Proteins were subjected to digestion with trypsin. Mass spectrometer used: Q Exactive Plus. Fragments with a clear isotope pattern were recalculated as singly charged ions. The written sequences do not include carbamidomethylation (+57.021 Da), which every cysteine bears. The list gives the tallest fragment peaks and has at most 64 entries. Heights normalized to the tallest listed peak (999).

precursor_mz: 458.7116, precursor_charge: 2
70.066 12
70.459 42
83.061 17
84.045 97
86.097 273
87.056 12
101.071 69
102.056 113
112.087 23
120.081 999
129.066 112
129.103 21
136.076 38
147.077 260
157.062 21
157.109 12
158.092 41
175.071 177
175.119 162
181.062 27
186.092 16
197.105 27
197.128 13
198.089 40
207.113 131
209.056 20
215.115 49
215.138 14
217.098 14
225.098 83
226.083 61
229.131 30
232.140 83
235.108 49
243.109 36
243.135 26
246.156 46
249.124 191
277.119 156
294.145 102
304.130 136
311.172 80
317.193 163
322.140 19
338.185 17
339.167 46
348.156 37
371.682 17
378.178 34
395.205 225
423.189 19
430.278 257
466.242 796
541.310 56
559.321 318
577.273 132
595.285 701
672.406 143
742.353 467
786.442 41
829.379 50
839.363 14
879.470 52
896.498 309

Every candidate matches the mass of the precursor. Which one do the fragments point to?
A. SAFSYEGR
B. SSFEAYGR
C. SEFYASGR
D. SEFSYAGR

Choose B, SSFEAYGR. Matched b and y ions per candidate: 3 for A, 10 for B, 3 for C and 4 for D.

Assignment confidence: very high, 99%
Annotation:
mz,ion
120.08,imm(F)
466.24,y4
595.29,y5
742.35,y6
147.08,a2
395.21,y3
249.12,int. FE-CO
175.07,b2
175.12,y1
277.12,int. FE
304.13,b3-H2O
577.27,y5-H2O
207.11,int. SF-CO
102.06,imm(E)
294.15,a3
84.05,imm(E-H2O)
232.14,y2
829.38,y7
235.11,int. SF
215.12,y2-NH3
158.09,y1-NH3
136.08,imm(Y)
348.16,int. FEA
378.18,y3-NH3
112.09,imm(R-NH3)
157.06,b2-H2O
322.14,b3
371.68,y6(2+)
217.10,int. SF-H2O
157.11,y1-H2O